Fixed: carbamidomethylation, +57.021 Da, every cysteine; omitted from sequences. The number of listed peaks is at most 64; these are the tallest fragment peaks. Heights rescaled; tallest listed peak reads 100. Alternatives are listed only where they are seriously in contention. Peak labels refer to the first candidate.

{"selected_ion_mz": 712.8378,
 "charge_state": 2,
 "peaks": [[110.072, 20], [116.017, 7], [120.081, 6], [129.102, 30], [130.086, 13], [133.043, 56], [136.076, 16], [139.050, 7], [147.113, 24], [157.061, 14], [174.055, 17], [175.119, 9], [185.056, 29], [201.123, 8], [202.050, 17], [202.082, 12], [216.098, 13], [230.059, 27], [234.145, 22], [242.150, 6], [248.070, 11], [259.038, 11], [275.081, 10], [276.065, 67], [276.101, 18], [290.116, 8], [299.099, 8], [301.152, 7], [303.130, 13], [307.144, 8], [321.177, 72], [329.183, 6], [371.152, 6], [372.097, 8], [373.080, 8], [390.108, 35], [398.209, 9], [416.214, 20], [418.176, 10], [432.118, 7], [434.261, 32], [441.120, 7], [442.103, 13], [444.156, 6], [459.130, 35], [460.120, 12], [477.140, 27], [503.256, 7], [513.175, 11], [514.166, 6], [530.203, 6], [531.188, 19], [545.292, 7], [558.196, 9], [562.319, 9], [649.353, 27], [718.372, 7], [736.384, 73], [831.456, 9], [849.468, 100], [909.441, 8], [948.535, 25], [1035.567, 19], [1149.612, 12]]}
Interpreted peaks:
147.113	y1
234.145	y2
321.177	y3
434.261	y4
562.319	y5
649.353	y6
736.384	y7
849.468	y8
948.535	y9
1035.567	y10
1149.612	y11
276.065	b2
390.108	b3
477.140	b4
129.102	y1-H2O
130.086	y1-NH3
545.292	y5-NH3
718.372	y7-H2O
831.456	y8-H2O
372.097	b3-H2O
373.080	b3-NH3
459.130	b4-H2O
558.196	b5-H2O
133.043	a1
248.070	a2
201.123	int(LS)
202.082	int(NS)
216.098	int(SQ)
242.150	int(QI)
301.152	int(NSV)
303.130	int(SSQ)
329.183	int(SQI)
416.214	int(LSSQ)
ID: CDNSVLSSQISSK
Assignment confidence: secure, 99%
PTMs: only the fixed ones; Formula: C56H97N17O24S; Matched intensity: 70%; Bonds covered: 11 of 12; Precursor neutral mass: 1423.661 Da; Residues the ladder does not order: C1-D2

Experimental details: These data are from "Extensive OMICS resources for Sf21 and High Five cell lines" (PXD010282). The study's record names Spodoptera frugiperda and Trichoplusia ni. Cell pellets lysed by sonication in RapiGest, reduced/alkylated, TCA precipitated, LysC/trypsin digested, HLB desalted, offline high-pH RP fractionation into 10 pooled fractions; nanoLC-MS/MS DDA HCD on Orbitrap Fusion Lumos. Sample conditions: strain: Sf21; material: cells; extract: tryptic peptides, high pH reversed-phase prefractionated; method: MaxQuant Andromeda peak list, HCD FTMS. The protein sample was treated with trypsin for digestion. Where isotope peaks gave a fragment's charge, it was converted to its singly charged m/z.